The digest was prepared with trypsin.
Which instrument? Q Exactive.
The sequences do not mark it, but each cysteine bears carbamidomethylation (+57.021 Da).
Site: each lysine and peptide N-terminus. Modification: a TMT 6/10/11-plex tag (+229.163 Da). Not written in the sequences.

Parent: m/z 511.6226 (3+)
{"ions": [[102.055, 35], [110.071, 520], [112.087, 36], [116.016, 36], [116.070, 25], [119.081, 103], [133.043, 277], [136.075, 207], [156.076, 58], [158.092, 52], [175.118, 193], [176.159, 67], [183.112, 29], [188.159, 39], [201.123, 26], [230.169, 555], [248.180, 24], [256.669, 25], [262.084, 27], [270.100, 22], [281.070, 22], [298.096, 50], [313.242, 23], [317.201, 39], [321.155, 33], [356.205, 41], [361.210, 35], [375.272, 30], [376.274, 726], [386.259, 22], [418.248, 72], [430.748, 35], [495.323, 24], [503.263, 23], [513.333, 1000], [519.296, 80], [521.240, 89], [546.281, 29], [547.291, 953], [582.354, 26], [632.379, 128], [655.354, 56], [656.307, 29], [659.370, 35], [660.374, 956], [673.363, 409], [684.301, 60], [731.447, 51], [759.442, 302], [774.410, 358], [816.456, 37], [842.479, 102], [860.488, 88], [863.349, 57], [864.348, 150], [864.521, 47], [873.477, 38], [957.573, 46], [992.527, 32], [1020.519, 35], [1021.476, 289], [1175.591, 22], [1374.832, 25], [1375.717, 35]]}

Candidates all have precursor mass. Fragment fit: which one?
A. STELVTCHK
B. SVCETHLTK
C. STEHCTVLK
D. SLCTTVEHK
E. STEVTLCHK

Option: A; peptide: STELVTCHK.

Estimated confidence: 0.99
Ion assignments: Imm-E 102.06; Imm-H 110.07; Imm-C(cam) 133.04; int VT-H2O 183.11; int VT 201.12; whole tag 230.17; int TC 262.08; int CH-CO 270.10; int CH 298.10; b1+ 317.20; y1+ 376.27; b2+ 418.25; y2-H2O+ 495.32; y2+ 513.33; a3+ 519.30; b3+ 547.29; a4+ 632.38; y3-H2O+ 655.35; b4+ 660.37; y3+ 673.36; a5+ 731.45; b5+ 759.44; y4+ 774.41; b6-H2O+ 842.48; b6+ 860.49; y5+ 873.48; a7+ 992.53; b7+ 1020.52